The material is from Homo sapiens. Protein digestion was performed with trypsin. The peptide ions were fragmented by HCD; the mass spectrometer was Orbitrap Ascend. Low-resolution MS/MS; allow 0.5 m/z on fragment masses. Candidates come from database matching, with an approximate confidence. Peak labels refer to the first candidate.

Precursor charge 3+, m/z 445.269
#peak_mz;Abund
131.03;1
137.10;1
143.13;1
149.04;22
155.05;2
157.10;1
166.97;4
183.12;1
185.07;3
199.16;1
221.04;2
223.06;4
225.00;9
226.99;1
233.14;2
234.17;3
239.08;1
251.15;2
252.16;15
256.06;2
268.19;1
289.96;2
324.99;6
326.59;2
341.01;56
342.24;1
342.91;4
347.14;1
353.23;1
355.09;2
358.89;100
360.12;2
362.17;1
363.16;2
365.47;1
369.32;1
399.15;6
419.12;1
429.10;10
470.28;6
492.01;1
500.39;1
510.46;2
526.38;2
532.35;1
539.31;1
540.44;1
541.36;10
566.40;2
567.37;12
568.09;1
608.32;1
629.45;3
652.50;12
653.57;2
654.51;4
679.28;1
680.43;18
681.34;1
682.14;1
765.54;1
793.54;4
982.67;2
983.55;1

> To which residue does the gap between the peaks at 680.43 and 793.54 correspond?
They sit 113.11 apart, and that matches leucine or isoleucine (L/I) (residue mass 113.08).

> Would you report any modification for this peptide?
Yes, a heavy SILAC label on R2 and a heavy SILAC label on K12.

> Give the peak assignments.
155.05 → y1
234.17 → y2-H2O
251.15 → b2-NH3
252.16 → y2
341.01 → b6++
399.15 → y3
470.28 → y4
541.36 → y5
567.37 → b5
654.51 → y6
680.43 → b6
681.34 → b6 13C
793.54 → b7

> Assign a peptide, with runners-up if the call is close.
1) TR(+10.01)IEGLLAAFPK(+8.01) (firm)

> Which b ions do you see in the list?
b5, b6 and b7.

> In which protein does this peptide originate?
Coatomer subunit delta (ARCN1, P48444), residues 27 to 38.